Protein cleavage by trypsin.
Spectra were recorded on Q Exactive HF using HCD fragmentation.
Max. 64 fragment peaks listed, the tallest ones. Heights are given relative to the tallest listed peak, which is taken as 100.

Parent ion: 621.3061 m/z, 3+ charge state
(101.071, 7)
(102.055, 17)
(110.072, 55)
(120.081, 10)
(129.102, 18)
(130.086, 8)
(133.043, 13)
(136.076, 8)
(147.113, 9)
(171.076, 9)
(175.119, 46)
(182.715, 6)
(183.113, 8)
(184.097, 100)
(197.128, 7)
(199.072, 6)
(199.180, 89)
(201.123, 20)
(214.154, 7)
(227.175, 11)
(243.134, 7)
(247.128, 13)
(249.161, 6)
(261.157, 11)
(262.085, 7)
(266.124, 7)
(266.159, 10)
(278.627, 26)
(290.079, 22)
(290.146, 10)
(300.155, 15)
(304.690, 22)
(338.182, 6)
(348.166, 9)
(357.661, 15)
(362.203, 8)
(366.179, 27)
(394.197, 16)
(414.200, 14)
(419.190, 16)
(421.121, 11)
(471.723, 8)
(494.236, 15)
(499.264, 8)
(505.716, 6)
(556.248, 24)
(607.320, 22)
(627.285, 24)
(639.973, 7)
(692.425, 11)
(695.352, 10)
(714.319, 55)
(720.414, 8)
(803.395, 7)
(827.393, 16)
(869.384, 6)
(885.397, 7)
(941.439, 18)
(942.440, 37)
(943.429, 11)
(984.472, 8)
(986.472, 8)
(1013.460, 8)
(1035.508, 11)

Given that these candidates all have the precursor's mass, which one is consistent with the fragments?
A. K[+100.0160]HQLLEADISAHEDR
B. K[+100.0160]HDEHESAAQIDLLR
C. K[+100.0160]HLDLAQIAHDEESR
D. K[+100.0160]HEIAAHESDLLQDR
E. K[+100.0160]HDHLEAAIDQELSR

A
b and y ions matched in the spectrum: 18 for A, 2 for B, 2 for C, 3 for D and 2 for E.

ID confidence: near certain
Labelled peaks: Imm-Q = 101.071, Imm-E = 102.055, Imm-H = 110.072, y1 = 175.119, LL-CO internal = 199.180, a1 = 201.123, LL internal = 227.175, LE internal = 243.134, HQ internal = 266.124, y4++ = 278.627, y2 = 290.146, ADI internal = 300.155, a2 = 338.182, b2-H2O = 348.166, y6++ = 357.661, b2 = 366.179, y7++ = 414.200, y3 = 419.190, y8++ = 471.723, b3 = 494.236, y4 = 556.248, b4 = 607.320, y5 = 627.285, y6 = 714.319, b5 = 720.414, y7 = 827.393, y8 = 942.440, y9 = 1013.460, b8 = 1035.508